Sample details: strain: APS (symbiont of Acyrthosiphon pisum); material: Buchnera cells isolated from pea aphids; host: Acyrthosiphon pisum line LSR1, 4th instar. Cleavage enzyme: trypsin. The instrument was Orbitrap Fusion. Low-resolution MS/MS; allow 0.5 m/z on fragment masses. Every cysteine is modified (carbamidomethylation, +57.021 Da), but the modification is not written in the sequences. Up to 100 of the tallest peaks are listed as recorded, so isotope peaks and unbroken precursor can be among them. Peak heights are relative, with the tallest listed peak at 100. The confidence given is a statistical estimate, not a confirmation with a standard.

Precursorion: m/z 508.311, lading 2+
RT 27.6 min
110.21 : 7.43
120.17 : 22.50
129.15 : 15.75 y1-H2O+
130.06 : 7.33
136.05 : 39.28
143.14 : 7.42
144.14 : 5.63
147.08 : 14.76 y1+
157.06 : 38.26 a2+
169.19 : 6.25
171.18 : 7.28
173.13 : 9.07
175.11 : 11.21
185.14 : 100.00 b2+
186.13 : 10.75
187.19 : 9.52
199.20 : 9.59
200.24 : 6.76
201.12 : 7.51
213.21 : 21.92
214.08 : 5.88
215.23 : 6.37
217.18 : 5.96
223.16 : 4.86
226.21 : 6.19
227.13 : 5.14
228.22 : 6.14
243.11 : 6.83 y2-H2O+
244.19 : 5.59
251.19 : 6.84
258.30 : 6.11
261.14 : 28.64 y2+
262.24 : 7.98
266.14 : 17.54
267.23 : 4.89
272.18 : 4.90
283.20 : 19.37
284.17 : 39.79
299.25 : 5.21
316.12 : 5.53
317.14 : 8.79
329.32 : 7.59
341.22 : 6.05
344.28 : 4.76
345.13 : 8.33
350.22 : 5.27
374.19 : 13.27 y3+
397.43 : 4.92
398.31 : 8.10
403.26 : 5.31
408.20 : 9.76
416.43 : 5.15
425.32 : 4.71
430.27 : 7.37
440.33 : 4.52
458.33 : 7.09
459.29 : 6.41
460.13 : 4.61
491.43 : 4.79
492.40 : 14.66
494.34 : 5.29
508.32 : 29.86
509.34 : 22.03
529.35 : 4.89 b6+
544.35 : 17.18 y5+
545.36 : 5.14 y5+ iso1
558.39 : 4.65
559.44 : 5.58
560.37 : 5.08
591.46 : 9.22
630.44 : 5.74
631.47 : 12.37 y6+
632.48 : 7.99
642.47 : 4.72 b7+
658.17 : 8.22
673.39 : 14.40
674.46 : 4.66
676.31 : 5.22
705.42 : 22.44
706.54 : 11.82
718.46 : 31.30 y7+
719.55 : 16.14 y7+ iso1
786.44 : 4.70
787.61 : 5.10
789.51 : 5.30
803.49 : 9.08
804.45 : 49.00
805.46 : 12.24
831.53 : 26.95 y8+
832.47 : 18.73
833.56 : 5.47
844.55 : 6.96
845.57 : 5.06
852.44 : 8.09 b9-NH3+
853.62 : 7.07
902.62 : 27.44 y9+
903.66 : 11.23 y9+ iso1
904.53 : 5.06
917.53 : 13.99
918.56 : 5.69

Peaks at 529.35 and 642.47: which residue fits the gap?
A difference of 113.12 is observed; it matches leucine or isoleucine (L/I), residue mass 113.08.

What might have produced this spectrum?
IALSSGLINK - high, 99%

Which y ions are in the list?
y1, y2, y3, y5, y6, y7, y8 and y9.

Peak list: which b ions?
b2, b6 and b7.